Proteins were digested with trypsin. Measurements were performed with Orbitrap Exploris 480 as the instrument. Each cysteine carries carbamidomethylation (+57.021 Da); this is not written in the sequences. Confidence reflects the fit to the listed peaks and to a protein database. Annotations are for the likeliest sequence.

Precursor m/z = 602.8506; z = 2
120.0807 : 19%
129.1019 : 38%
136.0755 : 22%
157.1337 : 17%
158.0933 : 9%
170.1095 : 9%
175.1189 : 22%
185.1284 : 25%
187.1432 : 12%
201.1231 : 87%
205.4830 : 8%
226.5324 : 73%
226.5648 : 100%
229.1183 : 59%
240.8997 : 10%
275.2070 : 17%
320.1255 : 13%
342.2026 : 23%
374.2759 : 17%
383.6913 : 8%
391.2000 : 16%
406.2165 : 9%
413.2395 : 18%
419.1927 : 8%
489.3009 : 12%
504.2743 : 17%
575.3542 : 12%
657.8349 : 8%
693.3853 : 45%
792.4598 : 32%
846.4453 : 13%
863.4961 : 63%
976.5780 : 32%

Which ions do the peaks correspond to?
275.2070: y2 | 374.2759: y3 | 489.3009: y4 | 693.3853: y6 | 792.4598: y7 | 863.4961: y8 | 976.5780: y9 | 229.1183: b2 | 342.2026: b3 | 413.2395: b4 | 129.1019: y1-H2O | 201.1231: a2 | 157.1337: int. IA-CO | 185.1284: int. IA | 320.1255: int. GFD | 419.1927: int. VGFD | 120.0807: immonium F

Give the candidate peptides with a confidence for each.
DIIAVGFDVKK
Confidence: almost certain